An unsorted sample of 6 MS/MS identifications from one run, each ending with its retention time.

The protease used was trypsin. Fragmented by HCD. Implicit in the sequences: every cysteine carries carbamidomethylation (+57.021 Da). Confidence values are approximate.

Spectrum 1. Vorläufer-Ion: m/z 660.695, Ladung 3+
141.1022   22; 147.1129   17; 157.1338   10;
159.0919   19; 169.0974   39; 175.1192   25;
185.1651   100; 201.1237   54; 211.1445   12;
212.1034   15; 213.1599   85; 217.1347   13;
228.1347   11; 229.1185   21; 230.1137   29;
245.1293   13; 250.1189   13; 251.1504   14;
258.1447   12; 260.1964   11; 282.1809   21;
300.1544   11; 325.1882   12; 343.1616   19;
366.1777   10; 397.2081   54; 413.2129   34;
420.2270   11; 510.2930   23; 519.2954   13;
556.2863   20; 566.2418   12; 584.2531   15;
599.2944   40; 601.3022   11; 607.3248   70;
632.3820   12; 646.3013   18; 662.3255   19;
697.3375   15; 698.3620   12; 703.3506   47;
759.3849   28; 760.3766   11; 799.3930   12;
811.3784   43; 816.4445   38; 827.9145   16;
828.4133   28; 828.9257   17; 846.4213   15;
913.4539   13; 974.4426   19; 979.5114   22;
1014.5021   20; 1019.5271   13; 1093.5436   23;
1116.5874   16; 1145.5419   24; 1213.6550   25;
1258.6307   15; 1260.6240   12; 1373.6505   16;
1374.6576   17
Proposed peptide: LVLPALDLMTNTVWHEK
Certainty: near certain, 99%
Fragment matches:
| m/z | ion |
|---|---|
| 147.1129 | y1 |
| 159.0919 | imm W |
| 185.1651 | a2 |
| 213.1599 | b2 |
| 258.1447 | y2-H2O |
| 282.1809 | int. LPA |
| 300.1544 | y4(2+) |
| 397.2081 | int. PALD |
| 413.2129 | y3 |
| 510.2930 | int. PALDL |
| 599.2944 | y4 |
| 698.3620 | y5 |
| 827.9145 | y14(2+) |
| 828.4133 | y14(2+) M+1 |
| 913.4539 | y7 |
| 1014.5021 | y8 |
| 1145.5419 | y9 |
| 1258.6307 | y10 |
| 1373.6505 | y11 |
| 1374.6576 | y11 M+1 |
tR = 78.6 min

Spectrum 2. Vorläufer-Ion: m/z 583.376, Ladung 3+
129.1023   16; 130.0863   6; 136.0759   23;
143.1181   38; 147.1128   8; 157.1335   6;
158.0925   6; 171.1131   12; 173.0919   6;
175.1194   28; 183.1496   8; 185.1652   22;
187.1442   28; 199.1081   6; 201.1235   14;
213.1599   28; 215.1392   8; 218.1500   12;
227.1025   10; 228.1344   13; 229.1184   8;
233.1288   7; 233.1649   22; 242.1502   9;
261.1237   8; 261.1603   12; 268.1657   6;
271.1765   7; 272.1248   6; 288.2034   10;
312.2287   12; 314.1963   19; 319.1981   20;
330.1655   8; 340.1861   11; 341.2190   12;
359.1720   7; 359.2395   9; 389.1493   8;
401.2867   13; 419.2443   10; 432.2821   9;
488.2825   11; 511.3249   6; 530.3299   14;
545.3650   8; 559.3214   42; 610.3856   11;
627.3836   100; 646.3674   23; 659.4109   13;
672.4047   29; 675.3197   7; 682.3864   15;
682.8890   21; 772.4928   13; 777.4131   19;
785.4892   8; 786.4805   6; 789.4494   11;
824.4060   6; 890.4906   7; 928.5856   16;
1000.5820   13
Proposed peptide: VLVLGAGPIGVLNLITAK
Certainty: near certain, 99%
Fragment matches:
| m/z | ion |
|---|---|
| 129.1023 | y1-H2O |
| 130.0863 | y1-NH3 |
| 147.1128 | y1 |
| 185.1652 | a2 |
| 201.1235 | y2-NH3 |
| 213.1599 | b2 |
| 218.1500 | y2 |
| 268.1657 | int. GPI |
| 312.2287 | b3 |
| 319.1981 | y3 |
| 341.2190 | int. LNL |
| 432.2821 | y4 |
| 545.3650 | y5 |
| 659.4109 | y6 |
| 772.4928 | y7 |
| 928.5856 | y9 |
Looks chimeric with: IQCIDISMILAEAIR [z=3] - y1 175.1194, b2 242.1502, y2 288.2034, y3 359.2395, y4 488.2825, y5 559.3214, y6 672.4047, y7 785.4892
tR = 87.8 min

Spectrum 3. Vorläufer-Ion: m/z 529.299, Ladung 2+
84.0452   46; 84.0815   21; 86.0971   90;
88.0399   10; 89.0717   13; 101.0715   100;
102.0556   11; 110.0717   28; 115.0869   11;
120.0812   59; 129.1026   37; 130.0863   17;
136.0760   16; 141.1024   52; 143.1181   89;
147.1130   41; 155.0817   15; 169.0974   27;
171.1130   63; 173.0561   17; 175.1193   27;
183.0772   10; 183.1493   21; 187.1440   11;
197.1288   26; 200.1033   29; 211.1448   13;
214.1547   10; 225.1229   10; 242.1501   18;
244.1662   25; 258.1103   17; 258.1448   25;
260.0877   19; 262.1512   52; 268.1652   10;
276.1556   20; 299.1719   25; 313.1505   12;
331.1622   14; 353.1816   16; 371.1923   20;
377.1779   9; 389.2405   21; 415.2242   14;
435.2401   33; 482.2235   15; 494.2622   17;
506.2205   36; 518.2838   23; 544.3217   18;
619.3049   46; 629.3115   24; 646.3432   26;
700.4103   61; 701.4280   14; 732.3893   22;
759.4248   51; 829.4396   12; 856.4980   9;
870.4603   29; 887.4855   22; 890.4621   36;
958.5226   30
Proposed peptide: VAQLQEIEK
Certainty: near certain, 99%
Fragment matches:
| m/z | ion |
|---|---|
| 84.0452 | imm E-H2O |
| 84.0815 | imm K-NH3 |
| 86.0971 | imm L/I |
| 101.0715 | imm Q |
| 102.0556 | imm E |
| 129.1026 | y1-H2O |
| 130.0863 | y1-NH3 |
| 143.1181 | a2 |
| 147.1130 | y1 |
| 171.1130 | b2 |
| 258.1448 | y2-H2O |
| 276.1556 | y2 |
| 299.1719 | b3 |
| 353.1816 | int. LQE-H2O |
| 371.1923 | int. LQE |
| 389.2405 | y3 |
| 435.2401 | y7-H2O(2+) |
| 518.2838 | y4 |
| 629.3115 | y5-NH3 |
| 646.3432 | y5 |
| 759.4248 | y6 |
| 870.4603 | y7-NH3 |
| 887.4855 | y7 |
| 958.5226 | y8 |
tR = 23.0 min

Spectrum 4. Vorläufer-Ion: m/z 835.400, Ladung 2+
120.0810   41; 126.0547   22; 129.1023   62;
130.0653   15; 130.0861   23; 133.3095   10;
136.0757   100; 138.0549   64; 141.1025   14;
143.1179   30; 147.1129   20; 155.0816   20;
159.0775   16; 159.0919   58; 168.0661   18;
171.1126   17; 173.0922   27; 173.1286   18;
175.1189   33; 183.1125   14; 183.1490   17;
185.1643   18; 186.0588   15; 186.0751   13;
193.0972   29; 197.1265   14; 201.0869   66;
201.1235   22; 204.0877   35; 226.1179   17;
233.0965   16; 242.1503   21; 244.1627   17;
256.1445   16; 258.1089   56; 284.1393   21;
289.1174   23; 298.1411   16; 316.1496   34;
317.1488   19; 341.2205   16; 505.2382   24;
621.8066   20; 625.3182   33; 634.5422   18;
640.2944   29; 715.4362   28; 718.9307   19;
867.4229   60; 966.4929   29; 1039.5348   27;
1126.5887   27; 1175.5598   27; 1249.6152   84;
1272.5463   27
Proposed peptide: AEGYPWVNIYNSEK
Certainty: near certain, 99%
Fragment matches:
| m/z | ion |
|---|---|
| 129.1023 | y1-H2O |
| 130.0861 | y1-NH3 |
| 136.0757 | imm Y |
| 147.1129 | y1 |
| 159.0919 | imm W |
| 173.0922 | a2 |
| 201.0869 | b2 |
| 258.1089 | b3 |
| 505.2382 | int. NIYN |
| 625.3182 | y10(2+) |
| 640.2944 | y5 |
| 867.4229 | y7 |
| 966.4929 | y8 |
| 1175.5598 | b10-H2O |
| 1249.6152 | y10 |
tR = 56.6 min

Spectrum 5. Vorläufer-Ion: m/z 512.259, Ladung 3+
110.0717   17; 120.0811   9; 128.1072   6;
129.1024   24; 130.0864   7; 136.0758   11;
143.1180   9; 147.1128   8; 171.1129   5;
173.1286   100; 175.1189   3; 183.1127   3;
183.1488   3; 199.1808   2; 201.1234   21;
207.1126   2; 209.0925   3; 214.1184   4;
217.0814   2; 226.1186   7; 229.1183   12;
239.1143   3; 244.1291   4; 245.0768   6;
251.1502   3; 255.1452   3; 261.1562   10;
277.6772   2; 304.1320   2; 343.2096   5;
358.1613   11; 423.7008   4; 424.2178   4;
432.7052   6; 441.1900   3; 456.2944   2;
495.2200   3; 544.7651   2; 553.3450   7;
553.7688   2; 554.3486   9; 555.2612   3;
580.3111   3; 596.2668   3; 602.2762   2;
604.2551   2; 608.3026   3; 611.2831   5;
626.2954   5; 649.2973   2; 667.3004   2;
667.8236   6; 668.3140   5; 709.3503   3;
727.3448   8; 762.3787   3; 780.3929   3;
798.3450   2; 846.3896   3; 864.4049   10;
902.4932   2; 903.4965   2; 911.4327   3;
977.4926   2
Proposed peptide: SLLDEIHTAMYNK
Certainty: near certain, 99%
Fragment matches:
| m/z | ion |
|---|---|
| 110.0717 | imm H |
| 129.1024 | y1-H2O |
| 130.0864 | y1-NH3 |
| 136.0758 | imm Y |
| 147.1128 | y1 |
| 173.1286 | a2 |
| 183.1127 | b2-H2O |
| 201.1234 | b2 |
| 217.0814 | int. DE-CO |
| 229.1183 | int. LD |
| 239.1143 | int. HT |
| 244.1291 | y2-NH3 |
| 245.0768 | int. DE |
| 251.1502 | int. IH |
| 261.1562 | y2 |
| 304.1320 | int. TAM |
| 358.1613 | int. LDE |
| 423.7008 | y7-H2O(2+) |
| 424.2178 | y3 |
| 432.7052 | y7(2+) |
| 441.1900 | int. HTAM |
| 495.2200 | int. DEIH |
| 544.7651 | y9-H2O(2+) |
| 553.7688 | y9(2+) |
| 555.2612 | y4 |
| 602.2762 | y10-H2O(2+) |
| 611.2831 | y10(2+) |
| 626.2954 | y5 |
| 667.8236 | y11(2+) |
| 727.3448 | y6 |
| 846.3896 | y7-H2O |
| 864.4049 | y7 |
| 977.4926 | y8 |
tR = 62.3 min

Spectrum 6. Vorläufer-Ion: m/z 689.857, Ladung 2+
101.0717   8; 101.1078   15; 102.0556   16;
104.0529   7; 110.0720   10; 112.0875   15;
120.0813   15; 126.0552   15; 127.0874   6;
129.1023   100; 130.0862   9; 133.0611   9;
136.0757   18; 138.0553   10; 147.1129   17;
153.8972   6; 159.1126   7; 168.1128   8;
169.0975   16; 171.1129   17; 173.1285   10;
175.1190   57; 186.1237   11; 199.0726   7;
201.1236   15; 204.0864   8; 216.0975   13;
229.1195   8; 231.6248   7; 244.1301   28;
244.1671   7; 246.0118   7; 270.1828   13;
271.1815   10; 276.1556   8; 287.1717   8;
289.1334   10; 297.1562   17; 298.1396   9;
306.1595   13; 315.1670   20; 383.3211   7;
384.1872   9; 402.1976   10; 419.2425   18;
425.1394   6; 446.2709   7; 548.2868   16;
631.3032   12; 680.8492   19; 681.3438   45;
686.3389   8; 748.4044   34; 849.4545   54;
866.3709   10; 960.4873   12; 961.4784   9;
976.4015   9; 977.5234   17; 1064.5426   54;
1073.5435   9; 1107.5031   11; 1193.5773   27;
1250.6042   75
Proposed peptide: KGESQTSLEIMR
Certainty: near certain, 99%
Fragment matches:
| m/z | ion |
|---|---|
| 101.0717 | imm Q |
| 101.1078 | a1 |
| 102.0556 | imm E |
| 104.0529 | imm M |
| 112.0875 | imm R-NH3 |
| 168.1128 | b2-H2O |
| 169.0975 | b2-NH3 |
| 173.1285 | int. SL-CO |
| 175.1190 | y1 |
| 186.1237 | b2 |
| 201.1236 | int. SL |
| 216.0975 | int. SQ |
| 287.1717 | a3 |
| 289.1334 | y2-NH3 |
| 297.1562 | b3-H2O |
| 298.1396 | b3-NH3 |
| 306.1595 | y2 |
| 315.1670 | b3 |
| 384.1872 | b4-H2O |
| 402.1976 | b4 |
| 419.2425 | y3 |
| 548.2868 | y4 |
| 631.3032 | b6 |
| 680.8492 | precursor-H2O(2+) |
| 681.3438 | precursor-NH3(2+) |
| 748.4044 | y6 |
| 849.4545 | y7 |
| 960.4873 | y8-NH3 |
| 1064.5426 | y9 |
| 1073.5435 | b10 |
| 1193.5773 | y10 |
| 1250.6042 | y11 |
tR = 23.9 min